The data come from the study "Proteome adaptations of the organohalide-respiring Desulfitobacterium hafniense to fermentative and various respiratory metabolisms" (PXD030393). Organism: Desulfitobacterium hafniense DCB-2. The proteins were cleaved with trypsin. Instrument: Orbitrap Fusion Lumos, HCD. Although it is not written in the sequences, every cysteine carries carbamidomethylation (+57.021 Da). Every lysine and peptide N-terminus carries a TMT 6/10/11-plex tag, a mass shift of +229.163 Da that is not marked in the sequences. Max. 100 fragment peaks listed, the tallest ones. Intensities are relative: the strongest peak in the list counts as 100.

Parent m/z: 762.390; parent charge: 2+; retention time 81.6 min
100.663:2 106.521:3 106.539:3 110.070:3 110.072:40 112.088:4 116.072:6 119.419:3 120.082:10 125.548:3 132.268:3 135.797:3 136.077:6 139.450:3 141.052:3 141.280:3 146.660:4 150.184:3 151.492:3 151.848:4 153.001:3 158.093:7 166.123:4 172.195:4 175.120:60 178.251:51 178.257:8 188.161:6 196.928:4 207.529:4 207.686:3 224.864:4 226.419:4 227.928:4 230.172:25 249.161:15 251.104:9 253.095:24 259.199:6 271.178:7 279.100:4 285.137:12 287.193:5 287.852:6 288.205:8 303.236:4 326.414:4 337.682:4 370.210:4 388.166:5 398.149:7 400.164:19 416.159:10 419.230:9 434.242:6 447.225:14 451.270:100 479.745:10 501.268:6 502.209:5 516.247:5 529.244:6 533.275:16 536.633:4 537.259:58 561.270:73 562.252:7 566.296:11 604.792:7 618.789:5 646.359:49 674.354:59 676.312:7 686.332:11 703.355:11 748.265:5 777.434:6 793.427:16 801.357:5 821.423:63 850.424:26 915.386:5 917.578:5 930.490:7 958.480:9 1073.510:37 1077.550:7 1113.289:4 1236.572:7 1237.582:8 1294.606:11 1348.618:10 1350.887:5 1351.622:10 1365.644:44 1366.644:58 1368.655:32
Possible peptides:
1. GCNIFHDYLR, 0.99
Share of listed intensity explained: 67%
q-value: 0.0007
From protein: Radical SAM domain protein (Dhaf_4178, B8FTU4)
Organism: Desulfitobacterium hafniense
Identified fragments:
- y1+, 175.12
- y2+, 288.21
- y3+, 451.27
- y4+, 566.30
- y5+, 703.36
- y6+, 850.42
- y8+, 1077.55
- y9+, 1237.58
- b1+, 287.19
- b2+, 447.23
- b3+, 561.27
- b4+, 674.35
- b5+, 821.42
- b6+, 958.48
- b6++, 479.75
- b7+, 1073.51
- b7++, 537.26
- b8+, 1236.57
- b8++, 618.79
- y1-NH3+, 158.09
- y2-NH3+, 271.18
- y3-NH3+, 434.24
- y5-NH3+, 686.33
- a1+, 259.20
- a2+, 419.23
- a3+, 533.28
- a4+, 646.36
- a5+, 793.43
- a6+, 930.49
- internal-DY-CO, 251.10
- internal-HD, 253.10
- internal-DY, 279.10
- internal-FH, 285.14
- internal-CNI, 388.17
- internal-FHD, 400.16
- internal-HDY, 416.16
- internal-HDYL, 529.24
- imm H, 110.07
- imm R-NH3, 112.09
- imm F, 120.08
- imm Y, 136.08
- intact tag, 230.17